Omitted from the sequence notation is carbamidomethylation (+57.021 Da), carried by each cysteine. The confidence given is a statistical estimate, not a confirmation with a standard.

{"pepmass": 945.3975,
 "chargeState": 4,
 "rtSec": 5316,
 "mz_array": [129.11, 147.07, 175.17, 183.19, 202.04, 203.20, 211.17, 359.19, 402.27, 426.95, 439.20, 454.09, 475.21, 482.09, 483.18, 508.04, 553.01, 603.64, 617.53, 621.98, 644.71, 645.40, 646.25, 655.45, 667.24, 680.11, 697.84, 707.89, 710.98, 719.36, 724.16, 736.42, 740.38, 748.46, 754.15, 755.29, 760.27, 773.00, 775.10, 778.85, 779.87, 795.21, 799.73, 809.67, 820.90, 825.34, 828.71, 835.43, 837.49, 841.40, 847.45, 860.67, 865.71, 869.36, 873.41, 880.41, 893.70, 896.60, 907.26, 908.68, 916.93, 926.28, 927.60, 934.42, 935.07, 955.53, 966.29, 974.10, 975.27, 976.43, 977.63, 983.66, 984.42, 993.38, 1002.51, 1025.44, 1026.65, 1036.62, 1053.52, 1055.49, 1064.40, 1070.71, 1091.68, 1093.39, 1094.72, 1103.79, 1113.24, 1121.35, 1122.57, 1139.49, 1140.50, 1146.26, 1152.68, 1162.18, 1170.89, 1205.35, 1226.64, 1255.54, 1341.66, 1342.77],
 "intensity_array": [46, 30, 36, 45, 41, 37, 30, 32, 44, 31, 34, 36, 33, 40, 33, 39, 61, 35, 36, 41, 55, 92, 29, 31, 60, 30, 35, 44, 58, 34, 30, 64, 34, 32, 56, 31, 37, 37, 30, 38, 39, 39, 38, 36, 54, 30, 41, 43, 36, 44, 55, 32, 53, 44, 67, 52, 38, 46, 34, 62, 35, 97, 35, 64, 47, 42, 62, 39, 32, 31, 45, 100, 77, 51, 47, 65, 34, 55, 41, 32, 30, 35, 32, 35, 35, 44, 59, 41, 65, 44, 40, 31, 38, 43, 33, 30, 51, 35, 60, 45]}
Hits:
1) AEGSHANSPDSSNSN(+0.98)GT(+79.97)TPISTKDSSS(+79.97)QLDNELNR | moderate, 70%
2) AEGSHANSPDSSN(+0.98)SNGT(+79.97)TPISTKDSSS(+79.97)QLDNELNR | very weak, 5%
Fragment assignments (first sequence): 175.17: y1 | 402.27: y3 | 482.09: b5 | 645.40: y5 | 646.25: y5 isotope | 667.24: b7 | 754.15: b8 | 755.29: b8 isotope | 760.27: y6 | 775.10: y20^3 or b23^3 | 873.41: y7 | 966.29: b10 | 1053.52: b11 | 1162.18: y20^2 | 1255.54: y10

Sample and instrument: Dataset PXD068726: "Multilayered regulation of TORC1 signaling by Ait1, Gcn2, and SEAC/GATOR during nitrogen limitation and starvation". Organism of origin: Saccharomyces cerevisiae. Proteolysis: trypsin. Data acquired on Orbitrap Fusion Lumos. Fragment m/z values are accurate only to about 0.5.